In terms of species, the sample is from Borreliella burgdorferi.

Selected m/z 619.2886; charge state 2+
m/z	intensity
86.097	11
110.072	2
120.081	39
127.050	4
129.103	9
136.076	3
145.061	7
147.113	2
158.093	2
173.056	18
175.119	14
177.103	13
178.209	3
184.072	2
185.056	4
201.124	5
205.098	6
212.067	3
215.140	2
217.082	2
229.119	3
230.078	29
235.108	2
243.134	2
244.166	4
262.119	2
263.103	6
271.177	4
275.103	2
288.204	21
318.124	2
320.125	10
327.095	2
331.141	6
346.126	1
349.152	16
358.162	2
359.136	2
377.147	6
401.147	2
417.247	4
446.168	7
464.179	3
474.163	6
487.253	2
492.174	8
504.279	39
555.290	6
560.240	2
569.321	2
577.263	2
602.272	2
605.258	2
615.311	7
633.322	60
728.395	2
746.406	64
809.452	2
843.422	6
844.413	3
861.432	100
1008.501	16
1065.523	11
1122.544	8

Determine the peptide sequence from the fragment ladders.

The uncharged mass of the precursor at m/z 619.2886 (2+) is 1236.563 Da.

Beginning at water plus a proton (19.018), read the y ions from the C-terminus:
y1 175.119: +156.101 = R
y2 288.204: +113.085 = L/I
y3 417.247: +129.043 = E
y4 504.279: +87.032 = S
y5 633.322: +129.043 = E
y6 746.406: +113.084 = L/I
y7 861.432: +115.026 = D
y8 1008.501: +147.069 = F
y9 1065.523: +57.022 = G
y10 1122.544: +57.021 = G
Mass difference, last y ion to MH+: 115.03 = a mass that would fit D

Series: b; read from: N-terminus; start: a proton (1.007):
b2 173.056: +172.049 = a gap that may be D + G (this step gives no order)
b3 230.078: +57.022 = G
b4 377.147: +147.069 = F
b5 492.174: +115.027 = D
b6 605.258: +113.084 = L/I

These steps get as far as [gap 115.03]GGFDLESELR, leaving the gaps open. Mass does not tell L from I, so L stands for either.

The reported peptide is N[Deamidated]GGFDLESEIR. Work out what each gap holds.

Gap 115.03 -> N[Deamidated] (115.027)
Peptide mass: 1236.562 Da (calculated).

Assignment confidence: almost certain, 99%
Fragment annotation:
- imm L/I, 86.10
- imm F, 120.08
- a2, 145.06
- y1-NH3, 158.09
- b2, 173.06
- y1, 175.12
- internal GF-CO, 177.10
- internal DL-CO, 201.12
- internal GF, 205.10
- b3-H2O, 212.07
- internal LE-CO, 215.14
- internal ES, 217.08
- internal DL, 229.12
- b3, 230.08
- internal FD-CO, 235.11
- internal LE, 243.13
- internal GGF, 262.12
- internal FD, 263.10
- y2-NH3, 271.18
- y2, 288.20
- internal GFD, 320.13
- internal ESE, 346.13
- a4, 349.15
- internal DLE, 358.16
- b4-H2O, 359.14
- b4, 377.15
- y3, 417.25
- a5, 464.18
- b5-H2O, 474.16
- y4-NH3, 487.25
- b5, 492.17
- y4, 504.28
- a6, 577.26
- b6, 605.26
- y5-H2O, 615.31
- y5, 633.32
- y6-H2O, 728.40
- y6, 746.41
- y7-H2O, 843.42
- y7-NH3, 844.41
- y7, 861.43
- y8, 1008.50
- y9, 1065.52
- y10, 1122.54